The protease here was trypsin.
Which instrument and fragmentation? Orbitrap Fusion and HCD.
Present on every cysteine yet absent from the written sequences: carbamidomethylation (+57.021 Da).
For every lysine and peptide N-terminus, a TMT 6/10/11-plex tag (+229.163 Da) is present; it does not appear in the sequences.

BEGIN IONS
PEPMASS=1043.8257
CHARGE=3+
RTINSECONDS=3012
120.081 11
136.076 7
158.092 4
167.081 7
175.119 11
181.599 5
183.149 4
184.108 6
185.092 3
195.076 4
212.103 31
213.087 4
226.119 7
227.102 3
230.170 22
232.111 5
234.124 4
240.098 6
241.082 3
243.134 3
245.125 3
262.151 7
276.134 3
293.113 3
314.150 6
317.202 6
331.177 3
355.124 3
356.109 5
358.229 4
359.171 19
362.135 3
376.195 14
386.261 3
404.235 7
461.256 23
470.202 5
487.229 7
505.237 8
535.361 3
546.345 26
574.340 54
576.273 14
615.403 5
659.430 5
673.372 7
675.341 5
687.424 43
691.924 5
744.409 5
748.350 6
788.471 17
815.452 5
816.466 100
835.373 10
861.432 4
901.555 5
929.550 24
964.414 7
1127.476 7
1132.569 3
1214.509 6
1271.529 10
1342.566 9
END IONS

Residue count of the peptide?
Peptide length = 26 residues.

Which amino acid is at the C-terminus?
Arginine, R.

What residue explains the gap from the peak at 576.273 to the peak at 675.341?
Observed 99.068, residue mass 99.068, matched to valine (V).

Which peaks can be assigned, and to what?
175.119 (y1) | 262.151 (y2) | 376.195 (y3) | 505.237 (y4) | 576.273 (y5) | 675.341 (y6) | 835.373 (y7) | 964.414 (y8) | 1127.476 (y9) | 1214.509 (y10) | 1271.529 (y11) | 1342.566 (y12) | 317.202 (b1) | 404.235 (b2) | 461.256 (b3) | 574.340 (b4) | 687.424 (b5) | 816.466 (b6) | 929.550 (b7) | 158.092 (y1-17) | 245.125 (y2-17) | 359.171 (y3-17) | 487.229 (y4-18) | 546.345 (a4) | 659.430 (a5) | 788.471 (a6) | 901.555 (a7) | 184.108 (PN-28 internal) | 212.103 (PN internal) | 243.134 (LE internal) | 276.134 (FQ internal) | 293.113 (YE internal) | 120.081 (immonium F) | 136.076 (immonium Y) | 230.170 (cleaved tag)

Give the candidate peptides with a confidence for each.
SSGILEIPNFQQEDAGSYECVAENSR
Confidence in the match: almost certain

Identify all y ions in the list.
y1, y2, y3, y4, y5, y6, y7, y8, y9, y10, y11 and y12.

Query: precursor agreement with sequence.
Using the theoretical m/z of 1043.8259, one obtains an error of -0.2 ppm.

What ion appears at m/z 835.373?
The signal at m/z 835.373 corresponds to y7, namely the last 7 residues (CVAENSR), charge 1+.